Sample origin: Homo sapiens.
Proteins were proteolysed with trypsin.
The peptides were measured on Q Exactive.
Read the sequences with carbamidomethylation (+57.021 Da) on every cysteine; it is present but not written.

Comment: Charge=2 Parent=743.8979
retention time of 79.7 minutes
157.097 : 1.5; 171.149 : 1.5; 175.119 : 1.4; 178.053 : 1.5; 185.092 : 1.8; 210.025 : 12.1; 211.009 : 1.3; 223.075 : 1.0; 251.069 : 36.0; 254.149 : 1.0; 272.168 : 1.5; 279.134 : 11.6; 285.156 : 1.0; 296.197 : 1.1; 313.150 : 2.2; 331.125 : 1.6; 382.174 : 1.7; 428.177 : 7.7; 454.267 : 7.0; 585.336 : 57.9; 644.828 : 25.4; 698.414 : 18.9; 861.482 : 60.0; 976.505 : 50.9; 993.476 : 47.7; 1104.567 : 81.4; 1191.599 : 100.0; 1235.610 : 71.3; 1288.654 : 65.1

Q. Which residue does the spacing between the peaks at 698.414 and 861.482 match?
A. The distance between the peaks is 163.068, which fits the residue mass of tyrosine (Y), 163.063.

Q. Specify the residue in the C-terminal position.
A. R, arginine.

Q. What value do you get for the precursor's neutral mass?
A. 1485.781 Da, the result of (m/z minus 1.00728) times 2.

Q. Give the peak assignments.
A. {"y1 +R": 175.12, "y5": 585.34, "y6 +I": 698.41, "y7 +Y": 861.48, "y8 +D": 976.51, "y10 +GA": 1104.57, "y11 +S": 1191.60, "y12 +P": 1288.65, "y12++": 644.83, "b3 +VVP": 296.20, "a2": 171.15, "PS-CO internal": 157.10, "PS internal": 185.09, "PSGA internal": 313.15, "SGAD internal": 331.13, "PSGAD internal": 428.18}

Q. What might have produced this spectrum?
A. VVPSGADYIPALER
Certainty: very high
Runners-up: n/a

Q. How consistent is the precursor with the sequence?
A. Error in ppm: -1.0 (calculated m/z 743.8986).

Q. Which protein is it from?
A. Collagen alpha-6(VI) chain (COL6A6, A6NMZ7), residues 1922 to 1935.